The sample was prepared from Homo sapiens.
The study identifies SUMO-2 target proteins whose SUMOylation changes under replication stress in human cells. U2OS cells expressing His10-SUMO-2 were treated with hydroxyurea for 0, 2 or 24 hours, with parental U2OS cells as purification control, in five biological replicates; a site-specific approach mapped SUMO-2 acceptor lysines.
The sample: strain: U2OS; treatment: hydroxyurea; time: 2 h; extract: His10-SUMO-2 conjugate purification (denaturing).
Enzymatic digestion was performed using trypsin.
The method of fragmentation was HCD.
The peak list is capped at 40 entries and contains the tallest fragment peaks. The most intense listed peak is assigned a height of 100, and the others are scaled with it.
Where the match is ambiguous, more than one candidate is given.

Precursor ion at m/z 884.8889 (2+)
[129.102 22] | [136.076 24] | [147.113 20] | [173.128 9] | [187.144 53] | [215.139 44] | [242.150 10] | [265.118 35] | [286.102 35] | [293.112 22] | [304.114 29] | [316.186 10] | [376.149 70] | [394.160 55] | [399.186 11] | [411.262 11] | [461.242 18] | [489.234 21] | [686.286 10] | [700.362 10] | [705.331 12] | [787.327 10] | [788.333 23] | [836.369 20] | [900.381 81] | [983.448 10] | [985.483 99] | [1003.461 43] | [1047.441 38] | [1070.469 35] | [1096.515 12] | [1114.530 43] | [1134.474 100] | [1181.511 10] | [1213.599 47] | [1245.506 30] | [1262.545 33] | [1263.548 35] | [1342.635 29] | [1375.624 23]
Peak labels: 147.113 -> y1, 900.381 -> y8, 1047.441 -> y9, 1134.474 -> y10, 1262.545 -> y11, 1375.624 -> y12, 293.112 -> b2, 394.160 -> b3, 129.102 -> y1-H2O, 983.448 -> y9-CH4SO, 1245.506 -> y11-NH3, 376.149 -> b3-H2O, 489.234 -> b4-H2O, 265.118 -> a2, 187.144 -> int TL-CO, 215.139 -> int TL, 242.150 -> int LQ, 136.076 -> immonium Y, 1263.548 -> y11+i
Best candidate: EYTLQSFGEM(ox)ADSFK
Posterior probability: 99%
Could also be: n/a
Mods: oxidation on M10
Elemental formula: C78H113N17O28S
Calculated mass: 1767.7662 Da
Mass error: -1.7 ppm
Share of listed intensity explained: 58%
Backbone bonds with an ion: 7 of 14
Protein match: Lysine-specific demethylase 5C (KDM5C, P41229)
Location: 391-405
Organism: Homo sapiens
Observed mass: 1767.763 Da
Order not shown by the fragments: E1-Y2, G8-F14